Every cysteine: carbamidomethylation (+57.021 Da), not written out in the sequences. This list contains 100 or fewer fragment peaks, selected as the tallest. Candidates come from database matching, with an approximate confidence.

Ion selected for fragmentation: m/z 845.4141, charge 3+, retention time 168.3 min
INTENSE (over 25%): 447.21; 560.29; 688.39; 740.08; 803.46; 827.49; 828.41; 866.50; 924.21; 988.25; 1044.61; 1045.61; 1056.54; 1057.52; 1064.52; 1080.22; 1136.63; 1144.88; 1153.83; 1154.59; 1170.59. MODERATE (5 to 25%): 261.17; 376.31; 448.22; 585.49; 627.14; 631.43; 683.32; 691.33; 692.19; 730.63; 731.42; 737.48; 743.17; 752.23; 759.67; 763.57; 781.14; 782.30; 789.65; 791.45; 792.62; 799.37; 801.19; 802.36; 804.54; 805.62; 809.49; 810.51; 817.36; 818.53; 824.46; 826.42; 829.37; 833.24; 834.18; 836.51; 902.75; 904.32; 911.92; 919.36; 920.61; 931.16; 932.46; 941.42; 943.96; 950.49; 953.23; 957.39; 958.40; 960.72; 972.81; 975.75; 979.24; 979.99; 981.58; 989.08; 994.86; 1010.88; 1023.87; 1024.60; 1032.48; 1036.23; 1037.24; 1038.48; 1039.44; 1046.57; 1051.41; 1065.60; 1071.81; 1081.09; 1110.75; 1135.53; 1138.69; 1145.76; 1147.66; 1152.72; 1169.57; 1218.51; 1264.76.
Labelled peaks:
y2	261.17
y3	376.31
y4	447.21
y5	560.29
y6	631.43
y7	688.39
y8	803.46
y9	950.49
y10	1064.52
y11	1135.53
y13++	683.32
y14++	740.08
y15++	789.65
y22++	1153.83
b9	957.39
b10	1056.54
b11	1169.57
b16++	866.50
b19++	988.25
b20++	1044.61
b21++	1080.22
y9-H2O	932.46
b8-H2O	826.42
b10-H2O	1038.48
y18++ or b17++	924.21
y4 M+1	448.22
y8 M+1	804.54
b10 M+1	1057.52
y10 M+1	1065.60
Likeliest peptide: DISEENGVLVLTEANFDGAIADNK
Estimated probability: 0.99
PTMs: none; Cleavages seen: 14 of 23; Precursor neutral mass: 2533.220 Da; Peptide ends: one end was not made by the enzyme; Order taken from the database: D1-I2, S3-L9, T12-E13, N23-K24

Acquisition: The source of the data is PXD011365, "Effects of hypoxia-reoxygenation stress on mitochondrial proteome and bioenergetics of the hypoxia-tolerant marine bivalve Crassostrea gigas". Species: Magallana gigas. Cleaved with trypsin. Dissociation method: CID. Fragment tolerance: 0.5 m/z.